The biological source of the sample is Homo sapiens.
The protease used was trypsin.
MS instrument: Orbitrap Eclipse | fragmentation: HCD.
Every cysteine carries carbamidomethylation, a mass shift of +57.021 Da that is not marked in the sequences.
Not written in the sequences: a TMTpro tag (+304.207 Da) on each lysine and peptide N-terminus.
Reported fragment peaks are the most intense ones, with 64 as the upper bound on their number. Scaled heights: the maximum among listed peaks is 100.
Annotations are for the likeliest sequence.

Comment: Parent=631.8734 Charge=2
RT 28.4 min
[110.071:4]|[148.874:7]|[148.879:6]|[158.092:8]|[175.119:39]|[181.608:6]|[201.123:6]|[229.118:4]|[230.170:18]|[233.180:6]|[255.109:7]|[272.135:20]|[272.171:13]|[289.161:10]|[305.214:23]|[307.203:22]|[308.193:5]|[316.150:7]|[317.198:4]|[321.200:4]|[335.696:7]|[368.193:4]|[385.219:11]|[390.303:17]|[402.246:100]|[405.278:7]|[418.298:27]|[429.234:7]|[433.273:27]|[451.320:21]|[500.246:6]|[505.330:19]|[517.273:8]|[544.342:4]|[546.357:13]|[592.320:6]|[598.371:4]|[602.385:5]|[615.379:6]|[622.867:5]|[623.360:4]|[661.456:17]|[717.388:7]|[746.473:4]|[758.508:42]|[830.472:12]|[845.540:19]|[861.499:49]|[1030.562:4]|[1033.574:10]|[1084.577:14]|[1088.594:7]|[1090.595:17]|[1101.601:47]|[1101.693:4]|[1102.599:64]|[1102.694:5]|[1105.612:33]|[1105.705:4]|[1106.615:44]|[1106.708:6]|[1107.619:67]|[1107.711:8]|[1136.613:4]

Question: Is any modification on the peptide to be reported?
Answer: No modifications to list.

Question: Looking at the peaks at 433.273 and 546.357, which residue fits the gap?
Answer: They sit 113.084 apart, and that matches leucine or isoleucine (L/I) (residue mass 113.084).

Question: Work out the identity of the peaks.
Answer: y1+ +R at 175.119, y2+ +N at 289.161, y3+ +I at 402.246, y4+ +D at 517.273, y6+ +SL at 717.388, y7+ +L at 830.472, b1+ +Q at 433.273, b2+ +L at 546.357, b4+ +SL at 746.473, b5+ +D at 861.499, y1-NH3+ at 158.092, y2-NH3+ at 272.135, y3-NH3+ at 385.219, y4-NH3+ at 500.246, b3-H2O+ at 615.379, a1+ at 405.278, p-H2O++ at 622.867, p-NH3++ at 623.360, int(SLD) at 316.150, int(LSLD) at 429.234, tag ion at 305.214

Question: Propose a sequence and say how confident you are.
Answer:
1. QLSLDINR | 0.99

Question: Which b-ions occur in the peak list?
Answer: b1, b2, b4 and b5.

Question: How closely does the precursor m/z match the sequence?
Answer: The calculated m/z is 631.8730, so the error is +0.6 ppm.

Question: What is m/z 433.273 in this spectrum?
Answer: The m/z 433.273 peak is b1+, meaning the first residue (Q), charge 1+.